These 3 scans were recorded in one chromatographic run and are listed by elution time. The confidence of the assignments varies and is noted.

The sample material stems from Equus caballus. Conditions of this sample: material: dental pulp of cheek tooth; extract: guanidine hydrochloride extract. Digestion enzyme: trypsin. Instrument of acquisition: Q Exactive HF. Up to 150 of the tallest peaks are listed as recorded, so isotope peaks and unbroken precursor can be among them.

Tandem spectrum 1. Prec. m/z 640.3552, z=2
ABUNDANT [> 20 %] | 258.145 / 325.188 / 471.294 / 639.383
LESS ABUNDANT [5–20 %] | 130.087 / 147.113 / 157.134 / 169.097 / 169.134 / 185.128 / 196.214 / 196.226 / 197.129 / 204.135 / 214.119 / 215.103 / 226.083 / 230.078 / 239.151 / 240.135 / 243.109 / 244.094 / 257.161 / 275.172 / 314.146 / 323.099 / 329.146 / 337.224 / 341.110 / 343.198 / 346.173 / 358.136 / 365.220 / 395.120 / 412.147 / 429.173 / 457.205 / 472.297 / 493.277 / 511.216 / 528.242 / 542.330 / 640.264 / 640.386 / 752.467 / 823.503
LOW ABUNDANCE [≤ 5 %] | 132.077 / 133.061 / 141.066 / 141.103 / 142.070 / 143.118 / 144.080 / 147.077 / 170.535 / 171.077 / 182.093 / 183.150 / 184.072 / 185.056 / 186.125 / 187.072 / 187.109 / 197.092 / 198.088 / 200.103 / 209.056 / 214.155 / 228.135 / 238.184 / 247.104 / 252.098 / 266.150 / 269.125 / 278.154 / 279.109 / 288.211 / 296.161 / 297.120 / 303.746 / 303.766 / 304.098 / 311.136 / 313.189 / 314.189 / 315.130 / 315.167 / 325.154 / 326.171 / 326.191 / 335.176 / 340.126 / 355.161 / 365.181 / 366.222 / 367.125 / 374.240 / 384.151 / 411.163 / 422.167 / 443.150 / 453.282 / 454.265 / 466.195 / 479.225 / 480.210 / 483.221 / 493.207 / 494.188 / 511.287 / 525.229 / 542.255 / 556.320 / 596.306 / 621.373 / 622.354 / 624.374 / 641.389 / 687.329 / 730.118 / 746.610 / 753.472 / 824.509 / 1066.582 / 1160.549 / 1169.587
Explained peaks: 130.087 [y1-NH3], 147.113 [y1], 186.125 [a2], 197.092 [b2-NH3], 214.119 [b2], 257.161 [y2-H2O], 258.145 [y2-NH3], 266.150 [PAP internal], 275.172 [y2], 311.136 [b3-H2O], 313.189 [QAL internal], 315.130 [N(deam)QA internal], 325.188 [PVQ internal], 326.191 [PVQ internal iso1], 329.146 [b3], 358.136 [NN(deam)Q internal], 365.220 [PAPV internal], 366.222 [PAPV internal iso1], 374.240 [y3], 429.173 [NN(deam)QA internal], 453.282 [y4-H2O], 454.265 [y4-NH3], 457.205 [b4], 471.294 [y4], 472.297 [y4 iso1], 493.277 [PAPVQ internal], 511.216 [b5-NH3], 528.242 [b5], 542.330 [y5], 622.354 [y6-NH3], 752.467 [y7], 753.472 [y7 iso1], 823.503 [y8], 824.509 [y8 iso1], 1066.582 [y10]
Best match: VNN(deam)QALPAPVQK
Confidence: 0.85
Competing matches: VN(deam)NQALPAPVQK, 0.15
The doubt is over which residue is modified.
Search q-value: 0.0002

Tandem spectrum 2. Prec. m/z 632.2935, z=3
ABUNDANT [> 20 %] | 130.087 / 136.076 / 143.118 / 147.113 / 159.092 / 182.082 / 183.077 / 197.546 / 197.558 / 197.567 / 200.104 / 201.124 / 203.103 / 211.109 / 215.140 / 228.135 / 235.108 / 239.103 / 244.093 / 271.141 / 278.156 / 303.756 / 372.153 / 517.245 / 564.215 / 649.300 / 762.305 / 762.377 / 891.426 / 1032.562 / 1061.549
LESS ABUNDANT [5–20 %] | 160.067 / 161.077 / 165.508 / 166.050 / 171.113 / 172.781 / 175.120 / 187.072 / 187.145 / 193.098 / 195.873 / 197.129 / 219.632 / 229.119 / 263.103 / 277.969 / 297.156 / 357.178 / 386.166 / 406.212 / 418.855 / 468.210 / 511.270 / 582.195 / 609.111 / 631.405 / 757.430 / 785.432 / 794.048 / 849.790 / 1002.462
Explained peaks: 130.087 [y1-NH3], 147.113 [y1], 183.077 [b2-NH3], 200.104 [b2], 271.141 [b3], 278.156 [y2], 357.178 [DLQ internal], 372.153 [DQQ internal], 386.166 [b4], 406.212 [y3], 517.245 [y4-NH3], 649.300 [y5], 762.305 [b7], 762.377 [y6], 891.426 [y7], 1002.462 [y8-NH3]
Best match: AQADFNDLQELDQQMK with an M+1 precursor
Confidence: 0.98
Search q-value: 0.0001

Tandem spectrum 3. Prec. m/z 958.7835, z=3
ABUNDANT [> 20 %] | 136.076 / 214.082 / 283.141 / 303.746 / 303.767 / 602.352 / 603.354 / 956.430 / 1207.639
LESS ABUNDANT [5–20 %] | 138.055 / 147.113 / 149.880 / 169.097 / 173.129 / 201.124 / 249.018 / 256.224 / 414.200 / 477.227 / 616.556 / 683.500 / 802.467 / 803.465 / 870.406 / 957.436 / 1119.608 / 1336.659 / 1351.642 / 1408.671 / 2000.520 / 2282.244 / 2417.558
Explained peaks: 136.076 [immonium Y], 147.113 [y1], 173.129 [a2], 201.124 [b2], 283.141 [PGQ internal], 477.227 [y4], 956.430 [y9], 957.436 [y9 iso1], 1351.642 [y13], 1408.671 [y14]
Best match: ISENSYSLDDLEVGPGQLSSSAFNSEK with an M+1 precursor
Confidence: 0.50
Competing matches: ISEN(deam)SYSLDDLEVGPGQLSSSAFNSEK, 0.10
A deamidated peptide is hard to tell from a heavier isotope of the unmodified one.